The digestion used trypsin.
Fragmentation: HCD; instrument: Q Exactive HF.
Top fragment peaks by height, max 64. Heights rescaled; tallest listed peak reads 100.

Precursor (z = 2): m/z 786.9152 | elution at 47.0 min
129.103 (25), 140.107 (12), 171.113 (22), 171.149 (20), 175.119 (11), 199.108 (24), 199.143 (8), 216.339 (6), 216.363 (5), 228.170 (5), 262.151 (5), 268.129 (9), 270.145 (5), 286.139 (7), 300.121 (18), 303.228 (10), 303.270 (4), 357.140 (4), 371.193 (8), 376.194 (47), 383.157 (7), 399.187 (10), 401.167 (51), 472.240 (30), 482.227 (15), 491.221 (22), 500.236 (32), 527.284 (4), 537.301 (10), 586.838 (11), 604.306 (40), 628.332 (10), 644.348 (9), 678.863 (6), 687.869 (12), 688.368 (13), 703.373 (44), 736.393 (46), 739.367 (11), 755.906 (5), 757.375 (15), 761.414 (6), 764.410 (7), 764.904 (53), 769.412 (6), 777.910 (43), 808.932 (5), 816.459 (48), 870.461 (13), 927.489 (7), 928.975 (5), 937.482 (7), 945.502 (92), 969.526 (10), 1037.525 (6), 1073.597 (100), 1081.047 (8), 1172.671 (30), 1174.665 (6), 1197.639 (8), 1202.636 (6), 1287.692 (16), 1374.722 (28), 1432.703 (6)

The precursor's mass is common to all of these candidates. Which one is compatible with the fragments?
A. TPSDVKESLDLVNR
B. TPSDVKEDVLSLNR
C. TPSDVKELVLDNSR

Choice C (TPSDVKELVLDNSR).

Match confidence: very strong, 99%
Marked peaks:
171.113 → a2
175.119 → y1
199.108 → b2
228.170 → internal VK
262.151 → y2
268.129 → b3-H2O
286.139 → b3
300.121 → internal PSD
376.194 → y3
383.157 → b4-H2O
399.187 → internal PSDV
401.167 → b4
472.240 → a5
482.227 → b5-H2O
491.221 → y4
500.236 → b5
527.284 → internal PSDVK
537.301 → y9++
586.838 → y10++
604.306 → y5
628.332 → b6
644.348 → y11++
678.863 → y12-H2O++
687.869 → y12++
688.368 → y12++ isotope
703.373 → y6
736.393 → y13++
739.367 → b7-H2O
757.375 → b7
777.910 → prec-H2O++
816.459 → y7
870.461 → b8
927.489 → y8-H2O
945.502 → y8
969.526 → b9
1073.597 → y9
1172.671 → y10
1197.639 → b11
1287.692 → y11
1374.722 → y12